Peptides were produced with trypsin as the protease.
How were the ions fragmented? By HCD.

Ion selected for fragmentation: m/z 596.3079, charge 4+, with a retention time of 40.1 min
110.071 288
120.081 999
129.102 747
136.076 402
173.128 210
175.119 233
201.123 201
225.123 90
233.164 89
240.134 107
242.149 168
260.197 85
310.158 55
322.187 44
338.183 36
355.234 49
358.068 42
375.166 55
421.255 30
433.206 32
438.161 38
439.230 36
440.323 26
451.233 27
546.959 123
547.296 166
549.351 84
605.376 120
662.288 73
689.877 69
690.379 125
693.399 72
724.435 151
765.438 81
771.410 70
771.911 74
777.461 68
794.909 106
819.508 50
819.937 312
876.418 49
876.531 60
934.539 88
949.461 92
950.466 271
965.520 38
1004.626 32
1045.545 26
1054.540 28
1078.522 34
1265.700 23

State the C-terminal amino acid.
Arginine, i.e. R.

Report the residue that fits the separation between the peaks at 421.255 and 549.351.
The gap amounts to 128.096; the matching residue is lysine (K) at residue mass 128.095.

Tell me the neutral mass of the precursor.
That works out to 2381.202 Da: (m/z − 1.00728) × 4.

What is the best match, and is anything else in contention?
SAQQESLPYNMEKVLDKVFR
Confidence: 0.99
Not ruled out: none close

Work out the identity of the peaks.
175.12 = y(1) +R, 322.19 = y(2) +F, 421.26 = y(3) +V, 549.35 = y(4) +K, 777.46 = y(6) +LD, 876.53 = y(7) +V, 1004.63 = y(8) +K, 689.88 = y(11)++ +NME, 771.41 = y(12)++ +Y, 819.94 = y(13)++ +P, 546.96 = y(13)+++, 375.17 = int(PYN), 120.08 = Imm-F, 136.08 = Imm-Y, 547.30 = y(13)+++ isotope, 771.91 = y(12)++ isotope

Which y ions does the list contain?
y1, y2, y3, y4, y6, y7, y8, y11, y12 and y13.